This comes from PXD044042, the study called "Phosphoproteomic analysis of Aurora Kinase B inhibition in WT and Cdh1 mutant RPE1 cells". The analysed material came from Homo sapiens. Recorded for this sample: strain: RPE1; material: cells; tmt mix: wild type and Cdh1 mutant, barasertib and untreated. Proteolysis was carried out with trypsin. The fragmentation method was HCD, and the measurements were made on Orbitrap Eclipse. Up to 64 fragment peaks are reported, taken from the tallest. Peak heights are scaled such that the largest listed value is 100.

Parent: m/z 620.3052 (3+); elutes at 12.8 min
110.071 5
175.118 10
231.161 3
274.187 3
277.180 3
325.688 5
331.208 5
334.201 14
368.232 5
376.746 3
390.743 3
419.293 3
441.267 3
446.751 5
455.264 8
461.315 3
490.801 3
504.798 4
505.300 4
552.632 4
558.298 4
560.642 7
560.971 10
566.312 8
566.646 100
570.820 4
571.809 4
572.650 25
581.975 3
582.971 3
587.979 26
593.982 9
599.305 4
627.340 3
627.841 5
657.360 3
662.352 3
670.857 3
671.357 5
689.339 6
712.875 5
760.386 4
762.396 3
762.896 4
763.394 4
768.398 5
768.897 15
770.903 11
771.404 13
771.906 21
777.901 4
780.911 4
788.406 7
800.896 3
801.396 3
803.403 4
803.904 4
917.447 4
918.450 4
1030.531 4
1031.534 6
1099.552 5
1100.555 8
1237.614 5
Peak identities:
- b3-98^2+, 334.201
- y1, 175.118
- b5-98^2+, 455.264
- y7-64, 788.406
- y6-64, 689.339
- b7, 1237.614
- immonium H, 110.071
- y8-64 iso1, 918.450
- y8-64, 917.447
- b6-98^2+ iso1, 505.300
- y5-64, 558.298
- y9-64, 1030.531
- b6-98^2+, 504.798
- b1, 461.315
- b4-98^2+, 390.743
- b8-98^2+, 627.340
- y2, 274.187
- b1^2+, 231.161
- b9-98^2+, 670.857
ID: (+304.21)-RHS(+79.97)LEVMNSM(+15.99)VR
ID confidence: 85%
Lower-ranked matches: something unlisted - 15%
PTMs: a TMTpro tag on the N-terminus, phosphorylation on S3 and oxidation on M10; Formula: C67[13C]7H129N22[15N]2O25PS2; Theoretical neutral mass: 1857.8915 Da; Backbone bonds with an ion: 4 of 11; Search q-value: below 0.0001; Protein match: Tyrosine-protein phosphatase non-receptor type 14 (PTPN14, Q15678); Residues: 640-651; Neutral mass: 1857.894 Da